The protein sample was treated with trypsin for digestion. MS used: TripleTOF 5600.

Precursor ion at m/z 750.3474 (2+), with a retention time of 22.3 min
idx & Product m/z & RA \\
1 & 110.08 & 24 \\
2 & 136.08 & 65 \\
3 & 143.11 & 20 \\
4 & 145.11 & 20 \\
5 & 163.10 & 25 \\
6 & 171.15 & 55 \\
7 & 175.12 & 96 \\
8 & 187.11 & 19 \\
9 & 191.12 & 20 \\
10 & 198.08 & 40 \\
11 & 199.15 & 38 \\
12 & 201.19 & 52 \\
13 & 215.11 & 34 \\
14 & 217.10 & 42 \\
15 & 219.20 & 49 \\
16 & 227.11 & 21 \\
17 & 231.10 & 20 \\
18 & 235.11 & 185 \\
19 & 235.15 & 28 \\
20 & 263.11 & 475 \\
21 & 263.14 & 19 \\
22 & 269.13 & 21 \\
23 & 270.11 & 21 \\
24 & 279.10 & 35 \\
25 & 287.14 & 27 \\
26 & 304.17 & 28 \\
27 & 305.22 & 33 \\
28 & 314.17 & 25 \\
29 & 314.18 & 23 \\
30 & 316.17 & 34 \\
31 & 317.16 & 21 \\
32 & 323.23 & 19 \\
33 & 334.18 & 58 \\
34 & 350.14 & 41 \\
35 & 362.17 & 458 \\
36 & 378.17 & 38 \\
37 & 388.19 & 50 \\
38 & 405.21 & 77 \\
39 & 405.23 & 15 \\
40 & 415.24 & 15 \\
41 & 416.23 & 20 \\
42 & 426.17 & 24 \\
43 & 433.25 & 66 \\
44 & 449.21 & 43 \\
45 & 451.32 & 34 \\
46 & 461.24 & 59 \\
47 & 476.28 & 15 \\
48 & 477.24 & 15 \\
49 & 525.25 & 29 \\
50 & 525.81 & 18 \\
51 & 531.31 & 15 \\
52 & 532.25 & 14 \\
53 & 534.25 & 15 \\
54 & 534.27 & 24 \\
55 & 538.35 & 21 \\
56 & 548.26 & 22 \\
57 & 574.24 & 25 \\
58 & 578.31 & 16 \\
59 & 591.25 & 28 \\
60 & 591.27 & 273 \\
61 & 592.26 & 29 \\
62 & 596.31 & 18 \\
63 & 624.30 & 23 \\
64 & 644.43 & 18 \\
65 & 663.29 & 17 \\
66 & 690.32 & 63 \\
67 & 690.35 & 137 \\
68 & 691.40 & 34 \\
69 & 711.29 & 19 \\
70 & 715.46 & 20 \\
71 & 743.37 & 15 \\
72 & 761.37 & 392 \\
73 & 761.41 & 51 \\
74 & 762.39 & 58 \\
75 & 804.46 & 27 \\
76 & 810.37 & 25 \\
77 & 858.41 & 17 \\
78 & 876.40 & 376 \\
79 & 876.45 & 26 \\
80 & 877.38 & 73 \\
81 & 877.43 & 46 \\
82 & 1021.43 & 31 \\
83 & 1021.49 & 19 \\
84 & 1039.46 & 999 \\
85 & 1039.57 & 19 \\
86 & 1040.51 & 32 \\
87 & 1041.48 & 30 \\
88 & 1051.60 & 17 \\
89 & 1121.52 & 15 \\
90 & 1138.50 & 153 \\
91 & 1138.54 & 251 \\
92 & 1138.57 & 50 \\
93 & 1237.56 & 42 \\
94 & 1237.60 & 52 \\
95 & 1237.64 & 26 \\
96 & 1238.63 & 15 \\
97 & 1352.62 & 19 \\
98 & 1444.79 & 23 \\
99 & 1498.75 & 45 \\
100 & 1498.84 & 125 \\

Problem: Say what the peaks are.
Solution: 405.21 is y3 +TER; 534.25 is y4 +E; 591.27 is y5 +G; 690.35 is y6 +V; 761.37 is y7 +A; 876.40 is y8 +D; 1039.46 is y9 +Y; 1138.54 is y10 +V; 1237.60 is y11 +V; 1352.62 is y12 +D; 263.11 is b2 +FD; 362.17 is b3 +V; 461.24 is b4 +V; 624.30 is b5 +Y; 810.37 is b7 +DA; 388.19 is y3-NH3; 574.24 is y5-NH3; 743.37 is y7-H2O; 858.41 is y8-H2O; 1121.52 is y10-NH3; 235.11 is a2; 334.18 is a3; 231.10 is ET internal; 350.14 is YDA internal; 378.17 is VYD internal

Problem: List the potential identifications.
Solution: FDVVYDAVGETER, 0.99

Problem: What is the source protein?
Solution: Enoyl reductase (ER) domain-containing protein (Ahy_A06g029967, A0A445CUR8), residues 223 to 235; it is shared, with other genes numbering 1.

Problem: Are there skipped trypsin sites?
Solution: None were missed.

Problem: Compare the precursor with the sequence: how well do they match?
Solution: Against the calculated m/z of 750.3543, the error is -9.2 ppm.

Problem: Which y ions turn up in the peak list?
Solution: y3, y4, y5, y6, y7, y8, y9, y10, y11 and y12.